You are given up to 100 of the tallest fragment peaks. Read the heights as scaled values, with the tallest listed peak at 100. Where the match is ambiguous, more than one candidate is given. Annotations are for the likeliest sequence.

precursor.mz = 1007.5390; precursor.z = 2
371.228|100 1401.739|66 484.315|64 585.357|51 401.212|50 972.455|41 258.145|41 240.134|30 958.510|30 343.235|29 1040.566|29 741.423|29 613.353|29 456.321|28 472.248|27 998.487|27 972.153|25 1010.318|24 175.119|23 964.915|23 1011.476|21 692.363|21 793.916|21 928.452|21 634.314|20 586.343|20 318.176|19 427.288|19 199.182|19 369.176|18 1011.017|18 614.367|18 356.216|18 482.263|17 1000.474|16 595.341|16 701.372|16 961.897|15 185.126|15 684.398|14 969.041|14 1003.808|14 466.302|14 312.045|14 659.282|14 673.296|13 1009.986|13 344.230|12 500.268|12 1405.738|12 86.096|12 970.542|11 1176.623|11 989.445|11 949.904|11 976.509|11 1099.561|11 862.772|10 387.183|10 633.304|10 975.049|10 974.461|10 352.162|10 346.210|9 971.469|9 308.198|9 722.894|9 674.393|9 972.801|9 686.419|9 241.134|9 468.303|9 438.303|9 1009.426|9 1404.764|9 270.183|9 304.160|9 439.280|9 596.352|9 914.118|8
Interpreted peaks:
175.119  y1 +R
304.160  y2 +E
401.212  y3 +P
472.248  y4 +A
684.398  y6 +VL
741.423  y7 +G
1040.566  y10 +AEV
1401.739  y13 +PTY
701.372  y13++
258.145  b3 +GTV
371.228  b4 +L
484.315  b5 +I
613.353  b6 +E
692.363  y13-H2O++
240.134  b3-H2O
466.302  b5-H2O
595.341  b6-H2O
343.235  a4
585.357  a6
270.183  int GVL
356.216  int LIE
427.288  int TVLI
86.096  Imm-L/I
Suggested sequence: GTVLIEPTYAEVGVLAPER 99%
Formula: C91H148N22O29; Matched intensity: 46%; Cleavages seen: 11 of 18; Protein match: WG repeat-containing protein (HU747_22585, A0ABR6VDZ6); Protein positions: 358-376; Organism: Pseudomonas taiwanensis; Neutral mass: 2013.063 Da; Stretches of unproven order: G1-V3, P7-Y9, A10-V12, V14-L15

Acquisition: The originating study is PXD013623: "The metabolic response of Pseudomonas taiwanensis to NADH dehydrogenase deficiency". The sample is from Pseudomonas taiwanensis. Sample conditions: strain: VLB120; material: cells. The protein sample was treated with trypsin for digestion. Instrument = 6550 iFunnel Q-TOF LC/MS.